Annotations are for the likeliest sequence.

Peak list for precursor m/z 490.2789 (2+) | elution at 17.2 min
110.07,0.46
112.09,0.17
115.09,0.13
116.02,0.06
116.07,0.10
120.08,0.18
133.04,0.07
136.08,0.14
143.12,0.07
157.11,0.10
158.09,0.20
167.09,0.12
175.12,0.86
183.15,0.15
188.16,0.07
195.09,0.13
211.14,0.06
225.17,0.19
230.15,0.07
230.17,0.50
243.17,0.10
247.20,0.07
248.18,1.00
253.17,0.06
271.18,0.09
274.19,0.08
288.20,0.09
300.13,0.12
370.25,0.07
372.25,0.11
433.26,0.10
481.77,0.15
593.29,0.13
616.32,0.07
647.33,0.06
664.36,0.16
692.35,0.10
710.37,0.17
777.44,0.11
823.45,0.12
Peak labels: y1 (175.12), y2 (288.20), y5 (710.37), y6 (823.45), b3 (433.26), b4 (593.29), b5 (692.35), y1-H2O (157.11), y1-NH3 (158.09), y2-NH3 (271.18), y3-NH3 (370.25), b2-NH3 (253.17), a5 (664.36), parent-NH3²⁺ (481.77), Imm-R-NH3 (112.09), Imm-C(cam) (133.04), Imm-Y (136.08)
Potential peptides: {"RIYC[+57.0215]VLR": 0.99}
PTMs: carbamidomethylation on C4
Calculated monoisotopic mass: 978.5433 Da
Precursor error: -0.1 ppm
Matched intensity: 41%
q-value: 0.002
Neutral mass: 978.543 Da
Order not fixed by the main ion series: none

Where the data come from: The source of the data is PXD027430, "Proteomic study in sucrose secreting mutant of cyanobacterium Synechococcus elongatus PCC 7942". The sample comes from Synechococcus elongatus PCC 7942 = FACHB-805. Sample details: strain: PCC 7942. Enzyme: trypsin. The instrument used was Q Exactive HF.